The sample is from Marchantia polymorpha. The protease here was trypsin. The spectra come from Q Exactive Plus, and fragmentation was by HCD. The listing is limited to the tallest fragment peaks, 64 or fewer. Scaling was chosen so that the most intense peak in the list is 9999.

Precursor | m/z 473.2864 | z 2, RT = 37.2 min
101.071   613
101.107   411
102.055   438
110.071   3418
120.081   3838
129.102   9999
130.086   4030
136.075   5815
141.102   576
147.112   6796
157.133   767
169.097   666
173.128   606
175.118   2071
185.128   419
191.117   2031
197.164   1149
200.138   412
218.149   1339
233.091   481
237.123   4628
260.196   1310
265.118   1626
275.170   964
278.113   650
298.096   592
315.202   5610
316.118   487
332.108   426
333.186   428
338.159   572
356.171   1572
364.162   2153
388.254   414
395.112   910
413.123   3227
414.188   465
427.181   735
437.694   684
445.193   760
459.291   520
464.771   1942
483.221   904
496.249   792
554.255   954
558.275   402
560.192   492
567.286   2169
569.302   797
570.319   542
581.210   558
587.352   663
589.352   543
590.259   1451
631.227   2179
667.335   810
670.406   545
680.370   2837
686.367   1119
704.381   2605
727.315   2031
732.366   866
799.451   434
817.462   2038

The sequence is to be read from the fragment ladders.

The neutral mass is 944.558 Da for the 2+ precursor at m/z 473.2864.

y series, read from the C-terminus, starting from water plus a proton (19.018):
y1 147.112: +128.094 = K
y2 260.196: +113.084 = L/I
y? 589.352: +329.156 = an unresolved gap
y? 704.381: +115.029 = D
y? 817.462: +113.081 = L/I
Interval from the last y ion to the full peptide (MH+): 128.10 = K

Take a proton (1.007) as the start and read the b series from the N-terminus:
b? 686.367: +685.360 = an unresolved gap
b? 799.451: +113.084 = L/I
Difference between MH+ less water and the last b ion: 128.10 = K

Together the steps give KLD[329.156]LK, with each open stretch written as its mass. I and L are not distinguished.

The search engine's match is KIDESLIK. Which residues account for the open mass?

ESL weighs 329.159, for the gap of 329.156.
Peptide mass: 944.554 Da (calculated).

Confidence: almost certain, 99%
Annotation:
147.112 y1+
260.196 y2+
589.352 y5+
704.381 y6+
817.462 y7+
686.367 b6+
799.451 b7+
129.102 y1-H2O+
130.086 y1-NH3+
101.107 a1+
464.771 precursor-NH3++
332.108 int(DES)
445.193 int(IDES)
102.055 imm(E)